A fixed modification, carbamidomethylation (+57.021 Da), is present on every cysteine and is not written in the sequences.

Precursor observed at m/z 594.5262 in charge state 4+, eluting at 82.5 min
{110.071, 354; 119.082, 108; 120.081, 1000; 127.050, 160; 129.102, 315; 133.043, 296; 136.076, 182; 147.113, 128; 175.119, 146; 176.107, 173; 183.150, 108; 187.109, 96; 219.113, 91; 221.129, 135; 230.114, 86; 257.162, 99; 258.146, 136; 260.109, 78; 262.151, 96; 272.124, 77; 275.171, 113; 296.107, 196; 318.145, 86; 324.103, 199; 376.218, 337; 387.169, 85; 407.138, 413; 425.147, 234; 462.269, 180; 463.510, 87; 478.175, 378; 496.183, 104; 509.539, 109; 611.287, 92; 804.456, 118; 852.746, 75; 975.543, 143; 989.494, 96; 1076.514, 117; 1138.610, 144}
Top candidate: KGDTFSCMVGHEALPLAFTQK plus a calcium ion in place of two protons (+37.947 Da), site not determined [uncertain]
Observed mass: 2374.076 Da
Explained peaks:
| m/z | ion |
|---|---|
| 110.07 | imm. H |
| 120.08 | imm. F |
| 129.10 | y1-18 |
| 133.04 | imm. C(cam) |
| 147.11 | y1 |
| 257.16 | y2-18 |
| 258.15 | y2-17 |
| 262.15 | y4^2+ |
| 275.17 | y2 |
| 376.22 | y3 |
| 478.18 | internal-SCMV |
| 496.18 | internal-TFSC |
| 804.46 | y7 |

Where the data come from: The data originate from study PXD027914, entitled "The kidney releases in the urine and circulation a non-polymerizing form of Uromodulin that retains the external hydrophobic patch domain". Taxonomy: Homo sapiens. The sample: material: urine; method: Orbitrap Exploris 480, FAIMS 3 compensation voltages, 180 min gradient. Protein digestion was performed with trypsin. Precursor fragmentation: HCD.